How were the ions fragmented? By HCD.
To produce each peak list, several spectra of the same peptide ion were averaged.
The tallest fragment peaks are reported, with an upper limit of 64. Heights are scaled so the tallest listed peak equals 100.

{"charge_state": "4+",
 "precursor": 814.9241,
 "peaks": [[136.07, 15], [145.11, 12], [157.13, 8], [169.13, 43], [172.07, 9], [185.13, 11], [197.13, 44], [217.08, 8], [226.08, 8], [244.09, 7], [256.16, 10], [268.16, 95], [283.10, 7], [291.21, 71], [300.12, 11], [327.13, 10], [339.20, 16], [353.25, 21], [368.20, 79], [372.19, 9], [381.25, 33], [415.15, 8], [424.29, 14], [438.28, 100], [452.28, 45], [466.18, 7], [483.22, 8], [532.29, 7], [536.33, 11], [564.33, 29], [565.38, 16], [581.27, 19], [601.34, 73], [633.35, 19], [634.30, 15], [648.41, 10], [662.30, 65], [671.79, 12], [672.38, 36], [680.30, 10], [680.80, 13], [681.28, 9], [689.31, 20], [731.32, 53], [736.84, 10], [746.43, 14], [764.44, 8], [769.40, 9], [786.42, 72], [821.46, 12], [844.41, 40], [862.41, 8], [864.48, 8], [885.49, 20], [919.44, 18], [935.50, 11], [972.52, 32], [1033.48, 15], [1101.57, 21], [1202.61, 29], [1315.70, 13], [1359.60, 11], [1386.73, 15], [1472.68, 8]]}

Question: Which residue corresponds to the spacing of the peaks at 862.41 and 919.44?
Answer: The difference is 57.03, which corresponds to glycine (G), residue mass 57.02.

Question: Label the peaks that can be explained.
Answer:
291.21	y1 +K[iTRAQ4plex]
438.28	y2 +F
601.34	y3 +Y
672.38	y4 +A
786.42	y5 +N
885.49	y6 +V
972.52	y7 +S
1101.57	y8 +E
1202.61	y9 +T
1315.70	y10 +L
1386.73	y11 +A
466.18	b3 +[iTRAQ4plex]-GPS[Phospho]
662.30	b5 +PV
862.41	b7 +SL
919.44	b8 +G
1033.48	b9 +N
769.40	y5-NH3
368.20	b3-H3PO4
564.33	b5-H3PO4
731.32	b6-H2O
764.44	b7-H3PO4
844.41	b7-H2O
821.46	b8-H3PO4
935.50	b9-H3PO4
1359.60	b12-H2O
1472.68	b13-H2O
634.30	a5
157.13	internal-AI-CO
169.13	internal-PV-CO
172.07	internal-GN
185.13	internal-AI
197.13	internal-PV
217.08	internal-DT
244.09	internal-QD
256.16	internal-AIA
268.16	internal-PVA
372.19	internal-SLGN
381.25	internal-LPVA
415.15	internal-GNQD
452.28	internal-PVAIA
136.07	Imm-Y
145.11	whole tag

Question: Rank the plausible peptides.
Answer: {"[iTRAQ4plex]-GPS[Phospho]PVSLGNQDTLPVAIALTESVNAYFK[iTRAQ4plex]": "99%"}

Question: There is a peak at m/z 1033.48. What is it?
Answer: m/z 1033.48 is assigned as b9, that is, the first 9 residues (GPSPVSLGN), charge 1+.